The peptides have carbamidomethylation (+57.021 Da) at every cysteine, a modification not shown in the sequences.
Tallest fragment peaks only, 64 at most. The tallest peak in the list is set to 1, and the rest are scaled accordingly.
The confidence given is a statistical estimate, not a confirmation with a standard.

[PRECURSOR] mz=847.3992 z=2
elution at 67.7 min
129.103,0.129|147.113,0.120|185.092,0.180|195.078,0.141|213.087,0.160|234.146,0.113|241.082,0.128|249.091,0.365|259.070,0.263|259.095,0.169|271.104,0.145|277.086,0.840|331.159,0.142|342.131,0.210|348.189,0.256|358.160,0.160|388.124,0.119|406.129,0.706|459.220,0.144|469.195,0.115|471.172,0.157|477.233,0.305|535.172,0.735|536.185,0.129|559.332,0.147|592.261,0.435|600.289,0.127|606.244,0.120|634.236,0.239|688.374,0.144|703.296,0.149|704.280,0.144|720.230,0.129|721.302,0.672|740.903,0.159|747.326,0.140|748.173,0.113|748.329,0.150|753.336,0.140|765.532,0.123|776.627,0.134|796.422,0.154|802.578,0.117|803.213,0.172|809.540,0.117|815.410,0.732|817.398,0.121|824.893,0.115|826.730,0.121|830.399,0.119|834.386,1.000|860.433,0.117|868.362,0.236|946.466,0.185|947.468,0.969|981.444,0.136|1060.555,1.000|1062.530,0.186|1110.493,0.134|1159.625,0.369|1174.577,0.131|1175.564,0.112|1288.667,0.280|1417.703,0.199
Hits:
1. M[Oxidation]EEEVLLLEDQ[Deamidated]NSK, probability 98%
Modifications: oxidation on M1 and deamidation on Q11
Backbone bonds with an ion: 12 of 13
Protein: Myosin-10 (Myh10, Q61879)
Protein positions: 983-996
Protein's organism: Mus musculus
Observed mass: 1692.784 Da
Peak annotations: 147.11 -> y1, 234.15 -> y2, 348.19 -> y3, 477.23 -> y4, 592.26 -> y5, 721.30 -> y6, 834.39 -> y7, 947.47 -> y8, 1060.56 -> y9, 1159.63 -> y10, 1288.67 -> y11, 1417.70 -> y12, 277.09 -> b2, 406.13 -> b3, 535.17 -> b4, 634.24 -> b5, 747.33 -> b6, 129.10 -> y1-H2O, 331.16 -> y3-NH3, 459.22 -> y4-H2O, 703.30 -> y6-H2O, 704.28 -> y6-NH3, 213.09 -> b2-CH4SO, 342.13 -> b3-CH4SO, 471.17 -> b4-CH4SO, 249.09 -> a2, 606.24 -> a5, 241.08 -> internal EE-H2O, 259.10 -> internal EE, 358.16 -> internal EEV

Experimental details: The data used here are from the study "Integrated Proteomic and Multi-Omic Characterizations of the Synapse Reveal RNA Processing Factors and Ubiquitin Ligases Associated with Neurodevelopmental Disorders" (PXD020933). Species listed for the study: Homo sapiens and Mus musculus. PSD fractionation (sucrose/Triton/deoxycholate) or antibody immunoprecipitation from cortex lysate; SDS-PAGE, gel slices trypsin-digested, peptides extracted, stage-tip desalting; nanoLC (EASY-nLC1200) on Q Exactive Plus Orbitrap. Digested with trypsin. The experiment used HCD for fragmentation.